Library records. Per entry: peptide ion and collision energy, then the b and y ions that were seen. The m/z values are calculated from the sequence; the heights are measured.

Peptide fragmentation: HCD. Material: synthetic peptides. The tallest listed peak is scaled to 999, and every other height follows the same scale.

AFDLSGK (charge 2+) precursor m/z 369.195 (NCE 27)
<peaks>
147.113 : 70 = y1
204.134 : 210 = y2
219.113 : 130 = b2
291.166 : 450 = y3
333.676 : 40 = y6²⁺
334.140 : 60 = b3
404.250 : 290 = y4
519.277 : 999 = y5
666.346 : 250 = y6
</peaks>

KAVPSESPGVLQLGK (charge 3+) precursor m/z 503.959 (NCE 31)
<peaks>
147.113 : 60 = y1
200.139 : 30 = b2
204.134 : 140 = y2
242.150 : 90 = b5²⁺
279.684 : 20 = y5²⁺
299.208 : 210 = b3
317.218 : 180 = y3
350.187 : 20 = b7²⁺
396.261 : 50 = b4
406.255 : 999 = y8²⁺
445.277 : 120 = y4
449.771 : 60 = y9²⁺
483.293 : 70 = b5
558.361 : 310 = y5
597.330 : 30 = b12²⁺
606.335 : 20 = y12²⁺
612.335 : 370 = b6
657.429 : 100 = y6
699.367 : 270 = b7
714.451 : 380 = y7
811.504 : 330 = y8
853.441 : 90 = b9
898.536 : 40 = y9
952.510 : 30 = b10
</peaks>

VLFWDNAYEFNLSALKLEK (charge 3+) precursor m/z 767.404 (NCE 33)
<peaks>
147.113 : 180 = y1
213.160 : 999 = b2
276.155 : 130 = y2
360.228 : 160 = b3
389.239 : 270 = y3
394.747 : 40 = y7²⁺
508.311 : 40 = y9²⁺
517.334 : 290 = y4
546.307 : 20 = b4
581.845 : 70 = y10²⁺
630.419 : 150 = y5
646.366 : 80 = y11²⁺
701.456 : 160 = y6
727.898 : 160 = y12²⁺
763.417 : 160 = y13²⁺
775.377 : 30 = b6
788.488 : 549 = y7
820.438 : 190 = y14²⁺
846.414 : 50 = b7
877.952 : 330 = y15²⁺
901.572 : 210 = y8
970.991 : 250 = y16²⁺
1015.615 : 290 = y9
1044.526 : 180 = y17²⁺
1138.520 : 20 = b9
1162.683 : 330 = y10
1291.726 : 320 = y11
1454.789 : 210 = y12
1525.826 : 60 = y13
1639.869 : 10 = y14
1754.896 : 10 = y15
</peaks>

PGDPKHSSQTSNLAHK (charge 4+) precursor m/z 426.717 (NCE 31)
<peaks>
147.113 : 50 = y1
155.081 : 80 = b2
234.650 : 30 = y4²⁺
270.108 : 999 = b3
284.172 : 230 = y2
316.661 : 20 = b6²⁺
335.188 : 20 = y6²⁺
355.209 : 280 = y3
360.177 : 30 = b7²⁺
367.161 : 20 = b4
403.693 : 40 = b8²⁺
467.723 : 110 = b9²⁺
468.293 : 200 = y4
478.920 : 80 = y13³⁺
495.256 : 50 = b5
518.246 : 80 = b10²⁺
561.762 : 40 = b11²⁺
582.336 : 240 = y5
605.302 : 60 = y11²⁺
618.784 : 60 = b12²⁺
669.368 : 170 = y6
770.416 : 80 = y7
</peaks>

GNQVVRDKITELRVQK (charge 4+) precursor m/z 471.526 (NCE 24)
<peaks>
147.113 : 105 = y1
172.072 : 210 = b2
300.130 : 105 = b3
322.216 : 579 = y5²⁺
372.236 : 105 = y9³⁺
399.199 : 53 = b4
437.261 : 210 = y7²⁺
449.249 : 105 = b8²⁺
462.612 : 158 = y11³⁺
493.803 : 263 = y8²⁺
495.635 : 526 = y12³⁺
528.658 : 631 = y13³⁺
571.344 : 999 = y14³⁺
579.664 : 210 = b15³⁺
620.836 : 210 = b11²⁺
</peaks>

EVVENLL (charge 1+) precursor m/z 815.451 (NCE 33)
<peaks>
229.118 : 999 = b2
245.186 : 100 = y2
328.187 : 300 = b3
359.229 : 40 = y3
457.229 : 200 = b4
488.271 : 20 = y4
571.272 : 180 = b5
684.356 : 220 = b6
</peaks>

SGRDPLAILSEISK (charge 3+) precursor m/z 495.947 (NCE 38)
<peaks>
147.113 : 100 = y1
208.598 : 90 = b4²⁺
234.145 : 450 = y2
257.124 : 80 = b5²⁺
301.162 : 70 = b3
313.666 : 50 = b6²⁺
347.229 : 240 = y3
349.185 : 50 = b7²⁺
416.189 : 390 = b4
476.271 : 100 = y4
513.242 : 230 = b5
563.304 : 569 = y5
626.326 : 360 = b6
670.364 : 120 = b13²⁺
676.388 : 490 = y6
697.363 : 999 = b7
789.472 : 120 = y7
810.447 : 220 = b8
860.509 : 100 = y8
</peaks>

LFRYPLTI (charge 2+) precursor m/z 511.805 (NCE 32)
<peaks>
132.102 : 460 = y1
233.150 : 589 = y2
261.160 : 70 = b2
290.666 : 70 = b4²⁺
339.192 : 480 = b5²⁺
381.729 : 320 = y6²⁺
395.734 : 30 = b6²⁺
417.261 : 260 = b3
443.286 : 30 = y4
446.258 : 80 = b7²⁺
580.324 : 360 = b4
677.377 : 100 = b5
762.451 : 879 = y6
790.461 : 999 = b6
891.509 : 390 = b7
909.519 : 140 = y7
</peaks>

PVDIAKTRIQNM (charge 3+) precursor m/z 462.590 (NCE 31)
<peaks>
150.058 : 819 = y1
197.128 : 999 = b2
264.101 : 240 = y2
312.155 : 769 = b3
425.239 : 390 = b4
441.264 : 250 = b8²⁺
445.747 : 90 = y7²⁺
481.266 : 240 = y8²⁺
496.277 : 180 = b5
497.806 : 100 = b9²⁺
537.808 : 130 = y9²⁺
561.835 : 430 = b10²⁺
595.322 : 959 = y10²⁺
618.857 : 480 = b11²⁺
644.856 : 649 = y11²⁺
661.345 : 160 = y5
762.393 : 529 = y6
890.488 : 140 = y7
961.525 : 170 = y8
</peaks>

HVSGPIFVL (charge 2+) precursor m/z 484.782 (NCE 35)
<peaks>
132.102 : 150 = y1
231.170 : 180 = y2
237.135 : 270 = b2
239.624 : 40 = b5²⁺
324.167 : 50 = b3
381.188 : 270 = b4
478.241 : 50 = b5
591.325 : 999 = b6
738.393 : 749 = b7
837.462 : 40 = b8
</peaks>

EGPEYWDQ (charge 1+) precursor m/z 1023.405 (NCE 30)
<peaks>
147.076 : 482 = y1
262.103 : 930 = y2
284.124 : 723 = b3
413.167 : 620 = b4
448.183 : 448 = y3
576.230 : 999 = b5
762.309 : 689 = b6
837.341 : 551 = y6
</peaks>

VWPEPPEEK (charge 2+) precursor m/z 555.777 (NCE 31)
<peaks>
147.113 : 10 = y1
276.155 : 30 = y2
286.155 : 220 = b2
300.155 : 40 = y5²⁺
413.203 : 330 = y7²⁺
502.251 : 50 = y4
506.243 : 20 = y8²⁺
599.304 : 999 = y5
728.346 : 30 = y6
825.399 : 470 = y7
</peaks>

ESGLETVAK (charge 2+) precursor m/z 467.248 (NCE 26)
<peaks>
147.113 : 150 = y1
217.082 : 70 = b2
218.150 : 280 = y2
274.103 : 20 = b3
317.218 : 120 = y3
330.700 : 70 = y6²⁺
359.211 : 40 = y7²⁺
402.727 : 50 = y8²⁺
418.266 : 500 = y4
547.309 : 999 = y5
660.393 : 100 = y6
717.414 : 370 = y7
804.446 : 90 = y8
</peaks>